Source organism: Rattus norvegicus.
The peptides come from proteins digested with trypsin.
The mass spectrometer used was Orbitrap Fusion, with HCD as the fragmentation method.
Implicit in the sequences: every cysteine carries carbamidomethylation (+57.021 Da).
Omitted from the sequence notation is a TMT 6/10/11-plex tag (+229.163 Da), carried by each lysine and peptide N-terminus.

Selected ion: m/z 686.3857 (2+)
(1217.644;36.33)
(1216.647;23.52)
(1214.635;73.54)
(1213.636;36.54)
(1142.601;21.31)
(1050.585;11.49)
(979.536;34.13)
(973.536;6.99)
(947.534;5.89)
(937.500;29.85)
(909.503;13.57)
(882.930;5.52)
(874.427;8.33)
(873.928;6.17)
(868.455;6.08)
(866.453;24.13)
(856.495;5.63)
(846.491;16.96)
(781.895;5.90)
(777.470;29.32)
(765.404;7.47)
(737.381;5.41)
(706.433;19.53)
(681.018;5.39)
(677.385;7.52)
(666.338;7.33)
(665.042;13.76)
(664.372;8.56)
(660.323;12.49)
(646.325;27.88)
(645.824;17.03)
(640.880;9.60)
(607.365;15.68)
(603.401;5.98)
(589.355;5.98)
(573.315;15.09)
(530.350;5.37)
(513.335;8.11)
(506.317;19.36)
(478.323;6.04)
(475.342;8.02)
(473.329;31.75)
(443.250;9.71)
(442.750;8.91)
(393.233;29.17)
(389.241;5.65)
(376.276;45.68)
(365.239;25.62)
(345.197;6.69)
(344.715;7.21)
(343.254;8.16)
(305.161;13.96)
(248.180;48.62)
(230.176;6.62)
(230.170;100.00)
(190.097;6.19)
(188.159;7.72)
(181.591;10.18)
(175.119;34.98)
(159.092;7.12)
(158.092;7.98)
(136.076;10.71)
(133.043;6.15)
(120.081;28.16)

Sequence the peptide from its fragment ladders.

Precursor m/z 686.3857, charge 2+, neutral mass 1370.757 Da.

y-ion series, C-terminus onward, starting at 19.018 (water plus a proton):
y1 175.119: +156.101 = R
y ion 666.338: +491.219 = unidentified residues
y ion 765.404: +99.066 = V
y ion 866.453: +101.049 = T
y ion 979.536: +113.083 = L/I
Beyond the last y ion, up to the whole peptide (MH+): 392.23 = Y with the terminal +229.16

Reading from the N-terminal end, the b series starts at a proton (1.007):
b1 393.233: +392.226 = Y with the terminal +229.16
b2 506.317: +113.084 = L/I
b3 607.365: +101.048 = T
b4 706.433: +99.068 = V
b5 777.470: +71.037 = A
b6 937.500: +160.030 = C(+57.02)
b7 1050.585: +113.085 = L/I
From the final b ion to the whole peptide (MH+ minus water): 303.17 = possibly F + R

The complement of y 175.119 lies 147.07 from b 1050.585: F

Sequence matched: YLTVACIFR (theoretical mass 1370.758 Da). Caveat: nothing in these steps tells L from I.

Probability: 99%
Identified fragments: 230.170 = whole tag; 175.119 = y1; 979.536 = y8; 937.500 = b6; 777.470 = b5; 393.233 = b1; 120.081 = imm. F; 365.239 = a1; 866.453 = y7; 706.433 = b4; 506.317 = b2; 607.365 = b3; 305.161 = y2-NH3; 909.503 = a6; 1050.585 = b7; 136.076 = imm. Y; 158.092 = y1-NH3; 677.385 = prec-H2O²⁺; 765.404 = y6; 666.338 = y5; 133.043 = imm. C(cam); 478.323 = a2; 589.355 = b3-H2O